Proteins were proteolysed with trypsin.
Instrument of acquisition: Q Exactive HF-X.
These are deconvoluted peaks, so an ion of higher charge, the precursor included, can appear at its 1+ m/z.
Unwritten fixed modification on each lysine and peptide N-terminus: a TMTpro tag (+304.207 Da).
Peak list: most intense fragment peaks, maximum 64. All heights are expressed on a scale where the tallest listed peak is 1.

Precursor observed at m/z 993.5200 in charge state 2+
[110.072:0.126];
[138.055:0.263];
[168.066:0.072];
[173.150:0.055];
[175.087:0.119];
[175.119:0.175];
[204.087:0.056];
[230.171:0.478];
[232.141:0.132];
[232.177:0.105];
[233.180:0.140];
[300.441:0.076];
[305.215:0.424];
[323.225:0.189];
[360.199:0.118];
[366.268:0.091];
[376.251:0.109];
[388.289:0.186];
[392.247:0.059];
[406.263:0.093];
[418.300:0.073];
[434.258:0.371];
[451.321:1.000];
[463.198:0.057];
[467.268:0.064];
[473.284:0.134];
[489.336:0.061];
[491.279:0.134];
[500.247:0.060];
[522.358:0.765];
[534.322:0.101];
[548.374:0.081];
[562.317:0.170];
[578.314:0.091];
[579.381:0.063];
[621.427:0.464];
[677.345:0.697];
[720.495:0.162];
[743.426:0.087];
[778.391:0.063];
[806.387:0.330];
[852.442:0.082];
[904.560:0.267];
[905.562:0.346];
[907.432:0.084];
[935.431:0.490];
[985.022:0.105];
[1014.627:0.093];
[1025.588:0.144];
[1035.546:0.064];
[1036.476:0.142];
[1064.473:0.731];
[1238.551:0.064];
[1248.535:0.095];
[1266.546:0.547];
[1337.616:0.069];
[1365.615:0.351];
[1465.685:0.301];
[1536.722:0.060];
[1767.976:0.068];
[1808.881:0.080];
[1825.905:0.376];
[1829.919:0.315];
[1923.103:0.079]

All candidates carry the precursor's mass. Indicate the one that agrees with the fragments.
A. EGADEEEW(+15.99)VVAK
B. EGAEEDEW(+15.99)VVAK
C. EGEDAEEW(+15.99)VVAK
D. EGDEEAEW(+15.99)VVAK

A - EGADEEEW(+15.99)VVAK.

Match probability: 90%
Marked peaks: 305.215 (intact tag) | 406.263 (a1) | 434.258 (b1) | 451.321 (y1) | 491.279 (b2) | 522.358 (y2) | 534.322 (a3) | 562.317 (b3) | 621.427 (y3) | 677.345 (b4) | 720.495 (y4) | 778.391 (a5) | 806.387 (b5) | 907.432 (a6) | 935.431 (b6) | 1036.476 (a7) | 1064.473 (b7) | 1238.551 (a8) | 1248.535 (b8-H2O) | 1266.546 (b8) | 1337.616 (a9) | 1365.615 (b9)